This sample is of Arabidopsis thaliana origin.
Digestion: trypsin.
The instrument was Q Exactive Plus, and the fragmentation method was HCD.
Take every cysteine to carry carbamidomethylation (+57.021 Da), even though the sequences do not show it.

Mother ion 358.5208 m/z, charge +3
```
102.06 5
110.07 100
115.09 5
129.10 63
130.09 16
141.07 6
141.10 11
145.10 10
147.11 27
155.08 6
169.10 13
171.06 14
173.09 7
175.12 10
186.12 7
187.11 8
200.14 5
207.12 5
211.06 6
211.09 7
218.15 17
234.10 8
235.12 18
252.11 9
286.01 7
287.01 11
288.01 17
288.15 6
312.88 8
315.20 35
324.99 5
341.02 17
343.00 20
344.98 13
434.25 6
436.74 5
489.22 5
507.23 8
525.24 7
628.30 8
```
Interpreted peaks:
m/z 147.11: y1
m/z 218.15: y2
m/z 315.20: y3
m/z 252.11: b3
m/z 525.24: b6
m/z 129.10: y1-18
m/z 130.09: y1-17
m/z 200.14: y2-18
m/z 434.25: y4-18
m/z 234.10: b3-18
m/z 507.23: b6-18
m/z 141.10: internal PA-28
m/z 145.10: internal TA-28
m/z 155.08: internal TA-18
m/z 169.10: internal PA
m/z 173.09: internal TA
m/z 207.12: internal PH-28
m/z 235.12: internal PH
m/z 110.07: imm. H
Suggested sequence: GGHTATPHPAK
Confidence: high, 99%
Mods: none
Calculated mass: 1072.5414 Da
Mass error: -0.8 ppm
Intensity explained: 66%
Cleavages seen: 5 of 10
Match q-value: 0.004
Neutral mass: 1072.541 Da